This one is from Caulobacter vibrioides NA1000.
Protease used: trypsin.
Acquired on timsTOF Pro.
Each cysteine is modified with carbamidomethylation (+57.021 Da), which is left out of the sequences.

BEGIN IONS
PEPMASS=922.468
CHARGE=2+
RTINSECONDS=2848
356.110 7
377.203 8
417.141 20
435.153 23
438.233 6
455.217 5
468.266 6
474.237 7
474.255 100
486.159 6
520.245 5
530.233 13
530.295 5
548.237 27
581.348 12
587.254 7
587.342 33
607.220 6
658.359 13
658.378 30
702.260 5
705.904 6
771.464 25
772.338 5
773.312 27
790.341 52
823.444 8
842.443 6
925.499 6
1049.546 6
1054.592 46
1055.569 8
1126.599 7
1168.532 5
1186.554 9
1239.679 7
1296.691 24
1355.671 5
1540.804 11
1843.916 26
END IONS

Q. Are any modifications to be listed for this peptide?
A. Negative.

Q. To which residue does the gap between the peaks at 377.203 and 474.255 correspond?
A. Here the gap is 97.052, a match for proline (P) with its residue mass of 97.053.

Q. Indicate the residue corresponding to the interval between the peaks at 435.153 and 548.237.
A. Delta = 113.084; match: leucine or isoleucine (L/I) (residue mass 113.084).

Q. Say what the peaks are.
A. 377.203 = y3, 474.255 = y4, 587.342 = y5, 658.378 = y6, 771.464 = y7, 1054.592 = y9, 1239.679 = y11, 1296.691 = y12, 1540.804 = y14, 435.153 = b4, 548.237 = b5, 790.341 = b8, 1186.554 = b11, 417.141 = b4-H2O, 530.233 = b5-H2O, 587.254 = b6-H2O, 773.312 = b8-NH3, 1168.532 = b11-H2O, 520.245 = a5, 1843.916 = parent, 581.348 = int. PWIAL

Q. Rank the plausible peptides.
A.
1. SSEMIGNAPWIALPETK, confident

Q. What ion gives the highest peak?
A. The peak at m/z 474.255 is assigned to y4, which represents the last 4 residues (PETK), charge 1+.

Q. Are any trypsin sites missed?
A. It has none.